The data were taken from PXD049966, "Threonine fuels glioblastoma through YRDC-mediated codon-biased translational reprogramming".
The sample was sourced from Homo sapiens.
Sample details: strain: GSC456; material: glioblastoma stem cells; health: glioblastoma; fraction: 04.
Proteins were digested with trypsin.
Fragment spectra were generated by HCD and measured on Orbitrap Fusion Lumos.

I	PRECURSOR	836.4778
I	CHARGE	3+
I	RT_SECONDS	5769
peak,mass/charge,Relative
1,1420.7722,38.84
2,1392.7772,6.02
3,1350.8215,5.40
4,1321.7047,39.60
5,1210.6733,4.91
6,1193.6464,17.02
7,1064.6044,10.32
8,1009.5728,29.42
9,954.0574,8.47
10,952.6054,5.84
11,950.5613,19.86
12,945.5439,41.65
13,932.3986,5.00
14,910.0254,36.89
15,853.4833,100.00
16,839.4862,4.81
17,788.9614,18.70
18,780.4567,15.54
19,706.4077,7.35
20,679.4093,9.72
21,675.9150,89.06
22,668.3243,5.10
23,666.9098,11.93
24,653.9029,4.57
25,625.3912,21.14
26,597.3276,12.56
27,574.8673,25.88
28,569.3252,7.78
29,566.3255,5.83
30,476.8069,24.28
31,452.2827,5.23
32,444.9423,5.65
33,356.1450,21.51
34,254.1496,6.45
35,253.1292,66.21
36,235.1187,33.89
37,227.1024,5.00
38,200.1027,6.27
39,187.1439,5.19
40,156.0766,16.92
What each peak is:
952.6054	b3
476.8069	b3 2+
574.8673	b5 2+
625.3912	b6 2+
1350.8215	b7
675.9150	b7 2+
788.9614	b9 2+
853.4833	b10 2+
910.0254	b11 2+
945.5439	b12 2+
1009.5728	b13 2+
666.9098	b7-H2O 2+
780.4567	b9-NH3 2+
200.1027	AQ internal
227.1024	PE internal
356.1450	PEE internal
668.3243	PEEIAQ internal
Assignment: (tmtpro)-QSK(tmtpro)PVTTPEEIAQVATIS, probability 99%
Chemical formula: C98[13C]14H189N23[15N]4O36; Calculated monoisotopic mass: 2506.4140 Da; Mass error: -1.0 ppm; Protein's organism: Homo sapiens; Neutral mass: 2506.412 Da; Order not fixed by the main ion series: Q1-K3, P4-V5, P8-E9, V14-S18